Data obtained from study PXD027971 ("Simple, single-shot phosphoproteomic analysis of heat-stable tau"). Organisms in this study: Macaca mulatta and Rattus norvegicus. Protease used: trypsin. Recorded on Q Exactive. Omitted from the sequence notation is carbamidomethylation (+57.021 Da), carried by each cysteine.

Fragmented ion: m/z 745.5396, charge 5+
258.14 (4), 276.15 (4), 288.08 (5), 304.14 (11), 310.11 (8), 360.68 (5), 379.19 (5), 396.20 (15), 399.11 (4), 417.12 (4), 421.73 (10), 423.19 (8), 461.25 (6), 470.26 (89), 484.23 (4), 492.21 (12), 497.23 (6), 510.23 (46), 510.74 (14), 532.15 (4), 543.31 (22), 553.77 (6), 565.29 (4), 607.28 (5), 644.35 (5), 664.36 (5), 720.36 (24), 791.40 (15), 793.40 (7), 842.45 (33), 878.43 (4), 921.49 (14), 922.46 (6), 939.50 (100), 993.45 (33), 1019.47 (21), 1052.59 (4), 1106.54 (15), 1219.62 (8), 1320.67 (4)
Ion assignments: y2 (276.15); y5 (543.31); y6 (644.35); y8 (842.45); y8(2+) (421.73); y9 (939.50); y9(2+) (470.26); y10 (1052.59); b3 (310.11); b4 (423.19); b5 (510.23); b6 (607.28); b6(2+) (304.14); b7 (720.36); b7(2+) (360.68); b8 (791.40); b8(2+) (396.20); b9 (878.43); b10 (993.45); b10(2+) (497.23); b11 (1106.54); b11(2+) (553.77); b12 (1219.62); b13 (1320.67); y2-H2O (258.14); y9-H2O (921.49); y9-H2O(2+) (461.25); b5-H2O (492.21); internal GDD (288.08); internal DEGD (417.12); internal PLASD (484.23); internal PPTTPA (565.29)
Shortlist:
1. GHDLSPLASDILTNTS(ph)GSMDEGDDYLPPTTPAVEK (30%)
2. GHDLSPLASDILTNTSGS(ph)MDEGDDYLPPTTPAVEK (30%)
3. GHDLSPLASDILTNTSGSMDEGDDY(ph)LPPTTPAVEK (15%)
4. GHDLSPLASDILTNT(ph)SGSMDEGDDYLPPTTPAVEK (15%)
Protein: Microtubule-associated protein 2 (Map2, P15146) | Protein's organism: Rattus norvegicus